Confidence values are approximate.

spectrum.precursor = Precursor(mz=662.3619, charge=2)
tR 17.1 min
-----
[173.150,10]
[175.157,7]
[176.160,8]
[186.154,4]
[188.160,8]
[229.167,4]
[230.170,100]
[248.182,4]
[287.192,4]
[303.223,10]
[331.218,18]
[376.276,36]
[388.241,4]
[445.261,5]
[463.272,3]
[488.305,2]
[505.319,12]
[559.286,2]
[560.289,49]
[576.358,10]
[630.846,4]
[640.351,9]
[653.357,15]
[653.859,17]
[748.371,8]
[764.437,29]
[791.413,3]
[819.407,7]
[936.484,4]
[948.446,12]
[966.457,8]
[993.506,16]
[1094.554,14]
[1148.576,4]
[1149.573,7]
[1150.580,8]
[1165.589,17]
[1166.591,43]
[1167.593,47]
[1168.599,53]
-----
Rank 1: (tmt)-TGGDTSAEK(tmt)
Conf.: 99%
Mods: a TMT 6/10/11-plex tag on the N-terminus and a TMT 6/10/11-plex tag on K9; Molecular formula: C49[13C]8H96N12[15N]2O21; Theoretical neutral mass: 1322.7084 Da; Precursor mass error: +0.7 ppm; Share of listed intensity explained: 57%; Bond coverage: 7 of 8; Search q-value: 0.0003; From protein: Y box binding protein 1 (YBX1, A0A669BQB5); Taxon: Oreochromis niloticus; Neutral mass: 1322.709 Da
Peaks accounted for:
230.170: cleaved tag
303.223: a1
331.218: b1
376.276: y1
388.241: b2
445.261: b3
505.319: y2
560.289: b4
576.358: y3
653.357: precursor-H2O 2+
653.859: precursor-H2O 2+ isotope
748.371: b6
764.437: y5
791.413: a7
819.407: b7
936.484: y7
948.446: b8
993.506: y8

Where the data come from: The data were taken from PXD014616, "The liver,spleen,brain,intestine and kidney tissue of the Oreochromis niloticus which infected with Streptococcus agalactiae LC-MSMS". Sample organism: Oreochromis niloticus niloticus. Protein cleavage by trypsin. Fragmentation: HCD; instrument: Q Exactive.